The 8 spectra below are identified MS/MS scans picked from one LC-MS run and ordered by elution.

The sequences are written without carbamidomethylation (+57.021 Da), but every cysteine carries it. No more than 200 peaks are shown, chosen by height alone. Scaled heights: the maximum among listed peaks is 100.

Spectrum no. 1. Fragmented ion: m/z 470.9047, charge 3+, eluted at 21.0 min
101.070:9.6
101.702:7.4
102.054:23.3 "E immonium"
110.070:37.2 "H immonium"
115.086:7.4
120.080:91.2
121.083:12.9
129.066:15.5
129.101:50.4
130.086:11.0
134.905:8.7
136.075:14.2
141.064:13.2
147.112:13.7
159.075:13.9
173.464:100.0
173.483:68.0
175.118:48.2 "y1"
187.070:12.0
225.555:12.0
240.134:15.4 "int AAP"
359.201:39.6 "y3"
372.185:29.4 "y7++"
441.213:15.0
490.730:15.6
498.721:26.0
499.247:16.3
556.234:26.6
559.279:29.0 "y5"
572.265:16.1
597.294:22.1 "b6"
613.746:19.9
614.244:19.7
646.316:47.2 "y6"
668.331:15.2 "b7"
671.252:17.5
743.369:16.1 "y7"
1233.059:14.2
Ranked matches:
1) TLHSSAAPSAEPSR (confidence 90%)
Neutral mass: 1409.692 Da

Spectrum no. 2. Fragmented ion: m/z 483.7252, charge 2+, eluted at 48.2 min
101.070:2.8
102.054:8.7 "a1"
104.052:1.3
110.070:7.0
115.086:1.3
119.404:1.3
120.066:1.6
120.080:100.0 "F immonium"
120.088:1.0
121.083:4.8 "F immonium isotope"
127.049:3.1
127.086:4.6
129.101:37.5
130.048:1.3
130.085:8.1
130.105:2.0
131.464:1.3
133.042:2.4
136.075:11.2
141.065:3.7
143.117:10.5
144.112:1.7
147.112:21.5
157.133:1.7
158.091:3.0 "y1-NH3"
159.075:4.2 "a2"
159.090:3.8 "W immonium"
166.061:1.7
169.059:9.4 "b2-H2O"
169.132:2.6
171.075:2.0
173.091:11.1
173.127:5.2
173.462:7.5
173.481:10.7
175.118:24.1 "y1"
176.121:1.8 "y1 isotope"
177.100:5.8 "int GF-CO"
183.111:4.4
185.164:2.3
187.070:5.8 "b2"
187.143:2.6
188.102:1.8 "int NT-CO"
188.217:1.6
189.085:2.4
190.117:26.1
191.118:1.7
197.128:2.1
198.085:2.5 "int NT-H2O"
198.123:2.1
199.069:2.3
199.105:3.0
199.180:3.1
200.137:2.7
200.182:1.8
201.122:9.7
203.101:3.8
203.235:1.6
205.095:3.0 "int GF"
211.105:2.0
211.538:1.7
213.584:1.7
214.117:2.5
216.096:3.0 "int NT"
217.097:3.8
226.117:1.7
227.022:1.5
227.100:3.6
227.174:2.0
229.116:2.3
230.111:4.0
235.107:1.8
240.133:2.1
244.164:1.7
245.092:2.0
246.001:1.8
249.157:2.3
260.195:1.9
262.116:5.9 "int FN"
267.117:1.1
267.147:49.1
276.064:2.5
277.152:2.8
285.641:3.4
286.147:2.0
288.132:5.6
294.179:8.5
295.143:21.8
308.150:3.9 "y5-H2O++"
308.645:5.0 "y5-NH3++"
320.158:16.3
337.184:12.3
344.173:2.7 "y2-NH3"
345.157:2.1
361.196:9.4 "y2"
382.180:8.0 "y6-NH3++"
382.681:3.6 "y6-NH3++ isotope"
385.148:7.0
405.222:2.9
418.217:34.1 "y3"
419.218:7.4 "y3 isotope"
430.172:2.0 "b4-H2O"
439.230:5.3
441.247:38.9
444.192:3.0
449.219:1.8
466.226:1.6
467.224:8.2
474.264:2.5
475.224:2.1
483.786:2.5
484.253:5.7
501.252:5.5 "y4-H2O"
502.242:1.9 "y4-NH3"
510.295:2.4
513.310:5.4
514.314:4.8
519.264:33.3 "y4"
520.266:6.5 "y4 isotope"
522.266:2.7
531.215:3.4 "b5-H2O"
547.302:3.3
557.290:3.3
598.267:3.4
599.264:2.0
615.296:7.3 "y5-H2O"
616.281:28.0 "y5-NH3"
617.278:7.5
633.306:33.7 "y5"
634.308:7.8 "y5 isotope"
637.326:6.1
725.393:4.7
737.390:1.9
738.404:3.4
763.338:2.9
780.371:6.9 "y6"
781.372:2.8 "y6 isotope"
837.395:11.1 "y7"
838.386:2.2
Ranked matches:
1) EGFNTGWR (confidence 99%)
Neutral mass: 965.436 Da

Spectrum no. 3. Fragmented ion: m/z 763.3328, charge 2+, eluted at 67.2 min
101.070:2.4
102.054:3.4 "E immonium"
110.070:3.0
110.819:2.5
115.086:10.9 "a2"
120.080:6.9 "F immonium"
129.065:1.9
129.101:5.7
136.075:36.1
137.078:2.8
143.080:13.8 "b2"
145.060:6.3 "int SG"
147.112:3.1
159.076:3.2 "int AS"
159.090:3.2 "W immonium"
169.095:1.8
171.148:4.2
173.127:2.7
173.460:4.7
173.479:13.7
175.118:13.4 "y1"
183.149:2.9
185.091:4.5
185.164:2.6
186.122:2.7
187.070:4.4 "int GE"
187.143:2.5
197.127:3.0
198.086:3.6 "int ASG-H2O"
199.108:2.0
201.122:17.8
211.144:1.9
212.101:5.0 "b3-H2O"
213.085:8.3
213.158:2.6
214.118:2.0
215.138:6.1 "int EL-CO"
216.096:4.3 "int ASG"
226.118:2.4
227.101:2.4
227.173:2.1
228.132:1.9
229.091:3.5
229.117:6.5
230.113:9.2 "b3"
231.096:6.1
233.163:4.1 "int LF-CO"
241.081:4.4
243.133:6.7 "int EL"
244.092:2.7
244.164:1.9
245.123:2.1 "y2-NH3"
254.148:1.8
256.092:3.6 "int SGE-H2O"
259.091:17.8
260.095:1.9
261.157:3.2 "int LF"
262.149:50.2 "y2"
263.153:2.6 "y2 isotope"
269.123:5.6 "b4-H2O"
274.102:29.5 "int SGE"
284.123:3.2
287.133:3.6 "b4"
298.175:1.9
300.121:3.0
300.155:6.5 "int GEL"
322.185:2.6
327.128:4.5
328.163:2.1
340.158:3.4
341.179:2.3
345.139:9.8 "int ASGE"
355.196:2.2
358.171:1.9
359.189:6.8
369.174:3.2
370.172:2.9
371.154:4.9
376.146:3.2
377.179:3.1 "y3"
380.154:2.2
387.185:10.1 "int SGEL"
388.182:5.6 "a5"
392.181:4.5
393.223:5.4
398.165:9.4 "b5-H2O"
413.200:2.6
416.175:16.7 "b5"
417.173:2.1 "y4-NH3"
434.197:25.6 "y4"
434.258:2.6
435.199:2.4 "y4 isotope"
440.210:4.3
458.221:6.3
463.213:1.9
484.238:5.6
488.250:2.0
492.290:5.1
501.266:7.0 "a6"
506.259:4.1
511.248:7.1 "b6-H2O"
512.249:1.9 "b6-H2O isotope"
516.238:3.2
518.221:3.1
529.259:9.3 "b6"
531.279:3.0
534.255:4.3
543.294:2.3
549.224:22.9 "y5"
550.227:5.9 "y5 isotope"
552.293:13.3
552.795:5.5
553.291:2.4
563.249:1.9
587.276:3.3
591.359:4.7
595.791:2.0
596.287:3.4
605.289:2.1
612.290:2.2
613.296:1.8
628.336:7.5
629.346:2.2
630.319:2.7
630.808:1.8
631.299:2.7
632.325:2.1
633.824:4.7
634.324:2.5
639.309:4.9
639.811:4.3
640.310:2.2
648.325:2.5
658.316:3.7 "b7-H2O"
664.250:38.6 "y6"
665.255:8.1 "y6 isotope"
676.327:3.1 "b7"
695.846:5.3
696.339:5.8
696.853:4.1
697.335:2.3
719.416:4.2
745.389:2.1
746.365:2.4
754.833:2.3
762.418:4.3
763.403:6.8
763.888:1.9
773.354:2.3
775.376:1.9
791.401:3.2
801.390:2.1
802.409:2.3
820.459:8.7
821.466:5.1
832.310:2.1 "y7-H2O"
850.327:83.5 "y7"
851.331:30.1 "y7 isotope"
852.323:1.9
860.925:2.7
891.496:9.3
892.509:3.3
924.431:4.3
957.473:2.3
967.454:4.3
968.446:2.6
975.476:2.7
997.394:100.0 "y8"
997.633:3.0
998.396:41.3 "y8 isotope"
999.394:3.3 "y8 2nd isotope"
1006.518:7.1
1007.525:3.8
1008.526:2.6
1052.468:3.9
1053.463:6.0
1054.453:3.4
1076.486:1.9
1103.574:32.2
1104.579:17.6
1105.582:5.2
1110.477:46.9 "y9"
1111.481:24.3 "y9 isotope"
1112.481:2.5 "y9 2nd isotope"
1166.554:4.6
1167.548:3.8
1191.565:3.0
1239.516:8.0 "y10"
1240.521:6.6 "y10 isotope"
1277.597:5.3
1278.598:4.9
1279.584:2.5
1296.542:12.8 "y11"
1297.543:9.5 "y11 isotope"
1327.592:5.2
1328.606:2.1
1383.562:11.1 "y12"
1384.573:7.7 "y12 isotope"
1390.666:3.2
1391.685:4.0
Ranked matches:
1) AASGELFWDDGDSR (confidence 99%)
Neutral mass: 1524.651 Da

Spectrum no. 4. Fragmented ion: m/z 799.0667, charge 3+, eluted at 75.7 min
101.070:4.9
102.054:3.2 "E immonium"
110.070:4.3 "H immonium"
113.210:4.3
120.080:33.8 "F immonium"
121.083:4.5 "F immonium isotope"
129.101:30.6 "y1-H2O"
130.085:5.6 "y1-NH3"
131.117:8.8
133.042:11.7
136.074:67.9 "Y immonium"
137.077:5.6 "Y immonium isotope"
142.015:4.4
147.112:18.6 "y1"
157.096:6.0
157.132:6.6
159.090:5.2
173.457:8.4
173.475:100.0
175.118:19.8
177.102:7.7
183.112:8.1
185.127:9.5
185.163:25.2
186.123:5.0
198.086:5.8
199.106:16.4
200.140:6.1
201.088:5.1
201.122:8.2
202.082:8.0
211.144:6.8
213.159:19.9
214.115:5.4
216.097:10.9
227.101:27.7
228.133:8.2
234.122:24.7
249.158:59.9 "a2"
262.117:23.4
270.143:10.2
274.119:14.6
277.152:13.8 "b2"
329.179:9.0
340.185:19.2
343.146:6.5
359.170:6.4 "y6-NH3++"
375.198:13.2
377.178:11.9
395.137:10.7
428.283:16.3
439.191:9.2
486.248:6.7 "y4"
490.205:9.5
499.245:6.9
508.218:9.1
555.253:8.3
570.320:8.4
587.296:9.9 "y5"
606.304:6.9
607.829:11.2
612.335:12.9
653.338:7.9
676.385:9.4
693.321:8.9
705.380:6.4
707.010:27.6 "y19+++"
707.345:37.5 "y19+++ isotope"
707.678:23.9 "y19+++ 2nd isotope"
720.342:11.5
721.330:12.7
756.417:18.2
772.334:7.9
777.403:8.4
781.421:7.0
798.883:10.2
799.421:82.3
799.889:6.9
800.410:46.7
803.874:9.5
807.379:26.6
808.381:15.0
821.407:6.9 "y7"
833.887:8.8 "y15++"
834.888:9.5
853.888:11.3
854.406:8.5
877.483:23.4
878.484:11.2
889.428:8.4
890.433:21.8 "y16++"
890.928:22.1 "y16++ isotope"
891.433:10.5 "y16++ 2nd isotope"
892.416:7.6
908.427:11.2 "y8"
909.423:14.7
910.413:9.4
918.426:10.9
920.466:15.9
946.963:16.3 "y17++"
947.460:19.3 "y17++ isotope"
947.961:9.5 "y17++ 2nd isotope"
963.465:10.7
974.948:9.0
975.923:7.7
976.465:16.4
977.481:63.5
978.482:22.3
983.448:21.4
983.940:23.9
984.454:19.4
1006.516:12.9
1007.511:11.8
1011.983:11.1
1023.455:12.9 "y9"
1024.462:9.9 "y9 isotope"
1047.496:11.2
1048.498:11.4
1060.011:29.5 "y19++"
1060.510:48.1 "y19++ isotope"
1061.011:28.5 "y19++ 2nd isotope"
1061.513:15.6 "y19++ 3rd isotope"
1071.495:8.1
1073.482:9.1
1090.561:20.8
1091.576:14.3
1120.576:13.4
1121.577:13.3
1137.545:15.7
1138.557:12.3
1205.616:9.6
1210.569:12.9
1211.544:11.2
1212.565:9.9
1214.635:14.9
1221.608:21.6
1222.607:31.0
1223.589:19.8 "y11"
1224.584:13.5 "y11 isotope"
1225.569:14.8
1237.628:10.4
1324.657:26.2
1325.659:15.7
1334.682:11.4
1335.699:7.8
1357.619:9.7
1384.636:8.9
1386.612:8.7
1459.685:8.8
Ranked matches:
1) YLPELLAEKDSLDSSFTHAMK (confidence 90%)
Neutral mass: 2394.178 Da
Looks chimeric with: LCSFLGLSTSVEER/2 at m/z 799.40, with 175.118 -> y1 | 274.119 -> b2 | 508.218 -> b4 | 807.379 -> y7 | 920.466 -> y8 | 977.481 -> y9

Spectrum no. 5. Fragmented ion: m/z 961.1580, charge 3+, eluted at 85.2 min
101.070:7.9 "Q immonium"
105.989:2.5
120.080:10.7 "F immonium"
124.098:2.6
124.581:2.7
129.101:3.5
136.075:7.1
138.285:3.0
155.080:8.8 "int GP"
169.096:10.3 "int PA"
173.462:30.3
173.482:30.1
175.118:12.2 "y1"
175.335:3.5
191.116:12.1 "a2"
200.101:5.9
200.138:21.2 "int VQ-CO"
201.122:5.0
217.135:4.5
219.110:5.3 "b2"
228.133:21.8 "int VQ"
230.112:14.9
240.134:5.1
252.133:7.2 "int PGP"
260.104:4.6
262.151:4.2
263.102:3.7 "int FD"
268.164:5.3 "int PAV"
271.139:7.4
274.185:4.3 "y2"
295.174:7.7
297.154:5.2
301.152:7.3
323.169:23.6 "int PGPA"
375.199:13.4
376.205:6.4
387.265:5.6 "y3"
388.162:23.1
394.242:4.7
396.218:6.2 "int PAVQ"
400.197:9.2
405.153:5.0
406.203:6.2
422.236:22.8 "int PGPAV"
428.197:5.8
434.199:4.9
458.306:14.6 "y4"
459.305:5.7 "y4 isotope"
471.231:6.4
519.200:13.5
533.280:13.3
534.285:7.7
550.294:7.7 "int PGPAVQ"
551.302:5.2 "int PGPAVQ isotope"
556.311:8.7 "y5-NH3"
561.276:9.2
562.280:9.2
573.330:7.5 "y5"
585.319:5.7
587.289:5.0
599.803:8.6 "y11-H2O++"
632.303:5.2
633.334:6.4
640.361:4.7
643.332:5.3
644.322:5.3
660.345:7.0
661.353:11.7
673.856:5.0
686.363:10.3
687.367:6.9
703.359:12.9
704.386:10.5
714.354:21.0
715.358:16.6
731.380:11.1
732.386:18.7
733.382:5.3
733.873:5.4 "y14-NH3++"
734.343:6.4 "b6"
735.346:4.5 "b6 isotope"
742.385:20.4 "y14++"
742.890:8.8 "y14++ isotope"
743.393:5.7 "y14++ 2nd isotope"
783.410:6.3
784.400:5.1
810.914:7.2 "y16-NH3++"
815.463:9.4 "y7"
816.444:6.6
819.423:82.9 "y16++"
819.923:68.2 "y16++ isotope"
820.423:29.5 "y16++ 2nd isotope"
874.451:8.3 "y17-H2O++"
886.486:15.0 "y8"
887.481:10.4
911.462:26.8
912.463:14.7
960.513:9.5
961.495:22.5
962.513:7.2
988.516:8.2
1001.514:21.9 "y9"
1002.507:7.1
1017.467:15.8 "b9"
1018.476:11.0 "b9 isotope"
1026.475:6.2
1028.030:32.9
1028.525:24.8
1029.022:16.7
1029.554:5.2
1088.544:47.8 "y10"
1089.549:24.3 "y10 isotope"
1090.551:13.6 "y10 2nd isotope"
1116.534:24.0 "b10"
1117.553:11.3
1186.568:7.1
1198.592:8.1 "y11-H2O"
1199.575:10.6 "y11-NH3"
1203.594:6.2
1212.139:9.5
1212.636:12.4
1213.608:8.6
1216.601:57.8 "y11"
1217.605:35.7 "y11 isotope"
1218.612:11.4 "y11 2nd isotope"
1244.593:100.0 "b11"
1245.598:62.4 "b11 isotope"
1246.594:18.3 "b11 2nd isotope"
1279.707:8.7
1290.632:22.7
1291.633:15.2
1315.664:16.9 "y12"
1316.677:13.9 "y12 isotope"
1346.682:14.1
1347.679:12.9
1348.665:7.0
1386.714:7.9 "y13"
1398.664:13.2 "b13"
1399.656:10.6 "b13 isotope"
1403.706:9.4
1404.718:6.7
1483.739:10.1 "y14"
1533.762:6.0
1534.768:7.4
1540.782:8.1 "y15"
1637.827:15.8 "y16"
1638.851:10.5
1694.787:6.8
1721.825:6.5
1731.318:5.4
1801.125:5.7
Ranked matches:
1) AFDPFRGPEVQPGPAVQSDAEIDALVR (confidence 99%)
Neutral mass: 2880.452 Da

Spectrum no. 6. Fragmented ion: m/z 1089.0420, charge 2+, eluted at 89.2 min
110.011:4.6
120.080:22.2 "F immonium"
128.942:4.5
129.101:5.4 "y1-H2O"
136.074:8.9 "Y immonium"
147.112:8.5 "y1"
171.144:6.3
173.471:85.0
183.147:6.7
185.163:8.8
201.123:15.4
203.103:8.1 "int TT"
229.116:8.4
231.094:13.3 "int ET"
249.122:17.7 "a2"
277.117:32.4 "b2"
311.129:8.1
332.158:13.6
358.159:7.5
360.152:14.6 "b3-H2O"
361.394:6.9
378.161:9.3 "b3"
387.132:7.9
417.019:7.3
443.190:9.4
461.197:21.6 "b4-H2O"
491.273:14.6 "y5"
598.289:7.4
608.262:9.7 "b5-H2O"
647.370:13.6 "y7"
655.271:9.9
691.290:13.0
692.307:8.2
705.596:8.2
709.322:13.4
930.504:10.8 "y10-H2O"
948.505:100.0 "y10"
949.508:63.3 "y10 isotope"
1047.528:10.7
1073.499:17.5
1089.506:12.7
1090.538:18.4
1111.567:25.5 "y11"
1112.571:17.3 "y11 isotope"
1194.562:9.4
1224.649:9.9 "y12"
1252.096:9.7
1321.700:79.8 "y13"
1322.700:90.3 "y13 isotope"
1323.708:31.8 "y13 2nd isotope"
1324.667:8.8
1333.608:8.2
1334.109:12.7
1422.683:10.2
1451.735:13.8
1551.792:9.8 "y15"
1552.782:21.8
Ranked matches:
1) FETTFTEPLYPGFGVGTSVK (confidence 99%)
Neutral mass: 2176.069 Da

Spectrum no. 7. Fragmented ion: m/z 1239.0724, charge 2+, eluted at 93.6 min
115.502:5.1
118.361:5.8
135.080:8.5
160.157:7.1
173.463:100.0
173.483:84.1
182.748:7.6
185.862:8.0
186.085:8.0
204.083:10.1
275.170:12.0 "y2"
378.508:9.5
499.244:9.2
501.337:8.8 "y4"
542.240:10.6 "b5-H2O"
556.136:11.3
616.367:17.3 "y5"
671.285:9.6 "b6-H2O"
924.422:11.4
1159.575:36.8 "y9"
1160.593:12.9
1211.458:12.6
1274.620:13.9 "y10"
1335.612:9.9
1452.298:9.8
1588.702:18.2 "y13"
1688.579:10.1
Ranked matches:
1) SWTGQESLAQDDPEMWDLLQK (confidence 90%)
Neutral mass: 2476.130 Da

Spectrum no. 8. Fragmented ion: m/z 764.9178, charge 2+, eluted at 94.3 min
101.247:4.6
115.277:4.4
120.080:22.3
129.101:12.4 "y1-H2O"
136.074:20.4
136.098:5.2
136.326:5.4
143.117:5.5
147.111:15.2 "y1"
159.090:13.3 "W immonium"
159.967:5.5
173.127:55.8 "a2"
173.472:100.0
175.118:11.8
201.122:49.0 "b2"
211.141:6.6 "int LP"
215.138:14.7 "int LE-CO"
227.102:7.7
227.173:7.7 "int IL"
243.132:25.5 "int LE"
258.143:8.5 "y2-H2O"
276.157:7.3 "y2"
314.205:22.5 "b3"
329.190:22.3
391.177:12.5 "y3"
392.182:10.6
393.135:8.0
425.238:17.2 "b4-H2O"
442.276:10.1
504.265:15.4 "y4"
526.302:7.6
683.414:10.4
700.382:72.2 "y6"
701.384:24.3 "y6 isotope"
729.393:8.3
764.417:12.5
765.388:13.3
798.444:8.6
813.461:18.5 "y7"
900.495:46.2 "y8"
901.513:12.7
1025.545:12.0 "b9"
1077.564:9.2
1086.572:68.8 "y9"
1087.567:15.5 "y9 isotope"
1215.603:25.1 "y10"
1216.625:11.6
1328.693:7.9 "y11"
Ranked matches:
1) SILEWSLPVIDEK (confidence 99%)
Neutral mass: 1527.821 Da

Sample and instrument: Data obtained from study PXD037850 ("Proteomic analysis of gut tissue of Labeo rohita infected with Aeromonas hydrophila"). This one is from Labeo rohita. Recorded for this sample: material: intestine tissue; treatment: vehicle (PBS injection); time: 48 hours post infection. Protease used: trypsin. Fragmentation was carried out by HCD, with Orbitrap Fusion as the instrument.